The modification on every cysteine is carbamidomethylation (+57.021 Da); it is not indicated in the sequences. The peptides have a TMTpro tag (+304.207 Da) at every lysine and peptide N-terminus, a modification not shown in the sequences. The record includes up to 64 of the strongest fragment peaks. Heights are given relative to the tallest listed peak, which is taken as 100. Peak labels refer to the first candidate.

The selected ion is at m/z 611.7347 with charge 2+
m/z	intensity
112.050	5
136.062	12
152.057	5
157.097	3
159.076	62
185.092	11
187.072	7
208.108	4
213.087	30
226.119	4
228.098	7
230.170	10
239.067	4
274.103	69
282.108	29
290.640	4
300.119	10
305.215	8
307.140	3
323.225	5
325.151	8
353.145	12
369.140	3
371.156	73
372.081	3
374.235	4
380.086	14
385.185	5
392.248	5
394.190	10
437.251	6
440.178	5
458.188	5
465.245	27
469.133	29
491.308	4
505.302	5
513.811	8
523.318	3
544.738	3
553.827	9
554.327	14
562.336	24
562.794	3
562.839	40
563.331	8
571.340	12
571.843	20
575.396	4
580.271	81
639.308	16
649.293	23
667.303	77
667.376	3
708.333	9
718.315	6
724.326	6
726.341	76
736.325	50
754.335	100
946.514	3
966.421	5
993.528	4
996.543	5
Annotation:
  157.097 SP-CO internal
  159.076 y2-H3PO4
  185.092 SP internal
  213.087 PD internal
  274.103 y3-H3PO4
  282.108 SPD-H2O internal
  300.119 SPD internal
  305.215 cleaved tag
  371.156 y4-H3PO4
  372.081 y3
  380.086 PDS(ph) internal
  437.251 a1
  458.188 y5-H3PO4
  465.245 b1
  469.133 y4
  580.271 b2
  639.308 a3
  649.293 b3-H2O
  667.303 b3
  726.341 a4
  736.325 b4-H2O
  754.335 b4
  966.421 b6
Sequence: CDSSPDS(ph)A, near certain
Chemical formula: C38[13C]7H73N10[15N]2O23PS
Calculated mass: 1221.4545 Da
Residues whose order the peaks leave open: S7-A8

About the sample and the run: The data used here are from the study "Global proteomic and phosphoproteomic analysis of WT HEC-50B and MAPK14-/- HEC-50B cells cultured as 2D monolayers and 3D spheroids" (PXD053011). The analysed material came from Homo sapiens. Experimental condition: strain: HEC-50B; material: cells; time: 12 days culture; extract: phosphopeptides (Fe-NTA enrichment); mixed conditions: wild type and MAPK14 knockout, 2D monolayer and 3D spheroid; fraction: 2. The protease here was trypsin. Peptides were fragmented with HCD and the spectra were recorded on Orbitrap Exploris 480.